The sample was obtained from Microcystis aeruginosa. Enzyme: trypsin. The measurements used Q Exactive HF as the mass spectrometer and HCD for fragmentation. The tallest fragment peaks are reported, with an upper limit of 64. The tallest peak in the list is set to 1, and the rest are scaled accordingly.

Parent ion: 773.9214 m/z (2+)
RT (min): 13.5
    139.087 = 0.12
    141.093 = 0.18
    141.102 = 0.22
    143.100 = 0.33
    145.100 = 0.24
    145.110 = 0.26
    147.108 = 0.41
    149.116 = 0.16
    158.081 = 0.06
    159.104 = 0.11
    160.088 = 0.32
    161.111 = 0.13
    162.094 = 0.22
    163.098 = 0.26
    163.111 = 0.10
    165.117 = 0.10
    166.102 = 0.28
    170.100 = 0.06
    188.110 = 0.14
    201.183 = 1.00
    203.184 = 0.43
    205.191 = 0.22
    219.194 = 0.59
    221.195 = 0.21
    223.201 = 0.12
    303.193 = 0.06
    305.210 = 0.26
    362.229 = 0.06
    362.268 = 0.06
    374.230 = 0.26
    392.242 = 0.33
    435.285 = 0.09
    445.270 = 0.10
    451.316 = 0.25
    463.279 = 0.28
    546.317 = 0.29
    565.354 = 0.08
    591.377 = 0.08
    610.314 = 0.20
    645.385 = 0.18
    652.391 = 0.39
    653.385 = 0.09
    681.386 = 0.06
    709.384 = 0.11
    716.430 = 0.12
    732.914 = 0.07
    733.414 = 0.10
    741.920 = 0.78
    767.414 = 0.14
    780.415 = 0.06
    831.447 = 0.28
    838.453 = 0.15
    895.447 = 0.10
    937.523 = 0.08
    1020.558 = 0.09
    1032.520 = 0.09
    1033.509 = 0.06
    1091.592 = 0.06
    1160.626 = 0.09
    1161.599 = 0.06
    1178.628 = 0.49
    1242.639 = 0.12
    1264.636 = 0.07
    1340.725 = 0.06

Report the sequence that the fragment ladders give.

The 2+ precursor ion, m/z 773.9214, has neutral mass 1545.828 Da.

y ladder as read from the C-terminus, with water plus a proton (19.018) as the base:
y1 451.316: +432.298 = K(+304.21)
y2 565.354: +114.038 = N
y3 652.391: +87.037 = S
y4 767.414: +115.023 = D
y5 838.453: +71.039 = A
y6 937.523: +99.070 = V
Difference between MH+ and the last y ion: 609.31 = residues left unassigned

b series, read from the N-terminus, beginning at a proton (1.007):
b1 392.242: +391.235 = S with the terminal +304.21
b2 463.279: +71.037 = A
b3 610.314: +147.035 = M(+15.99)
b4 709.384: +99.070 = V
b5 780.415: +71.031 = A
b6 895.447: +115.032 = D
Spacing between the final b ion and MH+ minus water: 633.38 = residues left unassigned

Result: (+304.21)-SAM(+15.99)VADSNK(+304.21), 1545.828 Da (calculated).

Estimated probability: 99%
What each peak is:
- 305.210: intact tag
- 392.242: b1
- 435.285: a2
- 445.270: b2-H2O
- 451.316: y1
- 463.279: b2
- 546.317: b3-CH4SO
- 565.354: y2
- 610.314: b3
- 645.385: b4-CH4SO
- 652.391: y3
- 681.386: a4
- 709.384: b4
- 741.920: p-CH4SO++
- 767.414: y4
- 780.415: b5
- 831.447: b6-CH4SO
- 838.453: y5
- 895.447: b6
- 937.523: y6
- 1020.558: y7-CH4SO
- 1032.520: b8-CH4SO
- 1091.592: y8-CH4SO